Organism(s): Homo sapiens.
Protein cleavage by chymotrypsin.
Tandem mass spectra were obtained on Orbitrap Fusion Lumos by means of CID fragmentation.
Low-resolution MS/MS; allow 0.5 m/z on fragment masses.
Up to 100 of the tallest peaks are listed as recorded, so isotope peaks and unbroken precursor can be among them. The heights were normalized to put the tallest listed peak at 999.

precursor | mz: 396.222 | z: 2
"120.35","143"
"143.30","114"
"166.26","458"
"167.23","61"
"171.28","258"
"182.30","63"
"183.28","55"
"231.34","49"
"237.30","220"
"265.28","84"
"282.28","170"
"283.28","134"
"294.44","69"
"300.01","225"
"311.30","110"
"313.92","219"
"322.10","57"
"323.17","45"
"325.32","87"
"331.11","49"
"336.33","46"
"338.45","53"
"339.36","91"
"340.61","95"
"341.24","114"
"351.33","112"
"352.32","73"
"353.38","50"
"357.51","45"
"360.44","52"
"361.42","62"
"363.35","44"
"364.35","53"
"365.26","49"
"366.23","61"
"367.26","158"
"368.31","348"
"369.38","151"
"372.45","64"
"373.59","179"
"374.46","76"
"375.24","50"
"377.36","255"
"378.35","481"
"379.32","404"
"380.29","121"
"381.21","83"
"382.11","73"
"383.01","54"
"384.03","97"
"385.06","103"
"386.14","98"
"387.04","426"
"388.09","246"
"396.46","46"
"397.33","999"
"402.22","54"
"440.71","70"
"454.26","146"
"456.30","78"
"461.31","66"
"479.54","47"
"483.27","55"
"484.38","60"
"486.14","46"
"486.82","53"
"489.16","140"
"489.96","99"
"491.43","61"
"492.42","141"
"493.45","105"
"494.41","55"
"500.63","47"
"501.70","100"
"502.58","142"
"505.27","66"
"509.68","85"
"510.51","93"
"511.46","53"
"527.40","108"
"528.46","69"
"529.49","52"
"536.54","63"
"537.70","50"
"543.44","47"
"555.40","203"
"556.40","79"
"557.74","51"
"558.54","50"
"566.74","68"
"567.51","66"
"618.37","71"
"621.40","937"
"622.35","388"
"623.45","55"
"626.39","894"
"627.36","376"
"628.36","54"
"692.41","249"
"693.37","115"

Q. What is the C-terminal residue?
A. F, phenylalanine.

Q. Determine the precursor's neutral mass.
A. It comes to 790.429 Da, via (m/z − 1.00728) × 2.

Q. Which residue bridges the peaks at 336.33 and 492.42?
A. The interval measures 156.09 and matches arginine (R), residue mass 156.10.

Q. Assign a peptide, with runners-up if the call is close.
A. VAERVAF
Reliability: 99%
Other possibilities: nothing close

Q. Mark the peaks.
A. 143.30 [a2]; 166.26 [y1]; 171.28 [b2]; 237.30 [y2]; 282.28 [b3-H2O]; 311.30 [y5^2+]; 336.33 [y3]; 387.04 [prec-H2O^2+]; 456.30 [b4]; 492.42 [y4]; 555.40 [b5]; 556.40 [b5 isotope]; 621.40 [y5]; 622.35 [y5 isotope]; 626.39 [b6]; 627.36 [b6 isotope]; 692.41 [y6]; 693.37 [y6 isotope]

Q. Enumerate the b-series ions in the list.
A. b2, b4, b5 and b6.